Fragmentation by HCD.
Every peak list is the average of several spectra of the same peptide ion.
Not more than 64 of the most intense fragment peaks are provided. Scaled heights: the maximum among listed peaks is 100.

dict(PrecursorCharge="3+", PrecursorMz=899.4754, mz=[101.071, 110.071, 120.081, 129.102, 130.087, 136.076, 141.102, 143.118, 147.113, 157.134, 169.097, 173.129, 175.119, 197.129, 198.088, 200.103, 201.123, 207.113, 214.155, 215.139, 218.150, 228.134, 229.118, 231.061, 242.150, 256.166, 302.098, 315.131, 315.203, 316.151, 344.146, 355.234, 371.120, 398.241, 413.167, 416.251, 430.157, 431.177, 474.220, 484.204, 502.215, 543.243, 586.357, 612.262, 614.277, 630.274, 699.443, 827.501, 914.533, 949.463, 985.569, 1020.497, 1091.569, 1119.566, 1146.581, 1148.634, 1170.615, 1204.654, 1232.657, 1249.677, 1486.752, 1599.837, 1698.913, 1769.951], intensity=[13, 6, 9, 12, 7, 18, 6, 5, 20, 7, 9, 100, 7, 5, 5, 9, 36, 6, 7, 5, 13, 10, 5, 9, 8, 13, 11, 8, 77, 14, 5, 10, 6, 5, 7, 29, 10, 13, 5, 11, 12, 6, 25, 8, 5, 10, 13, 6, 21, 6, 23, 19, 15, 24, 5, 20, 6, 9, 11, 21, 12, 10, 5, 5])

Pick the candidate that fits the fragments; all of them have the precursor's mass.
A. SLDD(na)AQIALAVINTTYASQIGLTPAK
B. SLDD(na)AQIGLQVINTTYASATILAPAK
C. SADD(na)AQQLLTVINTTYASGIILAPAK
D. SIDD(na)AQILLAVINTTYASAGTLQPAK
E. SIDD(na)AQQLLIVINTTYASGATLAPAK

Result: A, SLDD(na)AQIALAVINTTYASQIGLTPAK. Ion types: b and y; matched: 17 for A, 5 for B, 4 for C, 5 for D and 6 for E.

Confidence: 99%
Matched peaks:
* 101.071 = Imm-Q
* 129.102 = y1-H2O+
* 130.087 = y1-NH3+
* 136.076 = Imm-Y
* 141.102 = int(PA-CO)
* 147.113 = y1+
* 169.097 = int(PA)
* 173.129 = a2+
* 197.129 = int(LT-H2O)
* 200.103 = int(AQ)
* 201.123 = b2+
* 214.155 = int(QI-CO)
* 215.139 = int(LT)
* 218.150 = y2+
* 228.134 = int(IN)
* 229.118 = int(LD)
* 242.150 = int(QI)
* 256.166 = y5-H2O++
* 315.203 = y3+
* 316.151 = b3+
* 355.234 = int(ALAV)
* 398.241 = y4-H2O+
* 416.251 = y4+
* 586.357 = y6+
* 699.443 = y7+
* 827.501 = y8+
* 914.533 = y9+
* 949.463 = b9+
* 985.569 = y10+
* 1020.497 = b10+
* 1091.569 = a11+
* 1119.566 = b11+
* 1148.634 = y11+
* 1204.654 = a12+
* 1232.657 = b12+
* 1249.677 = y12+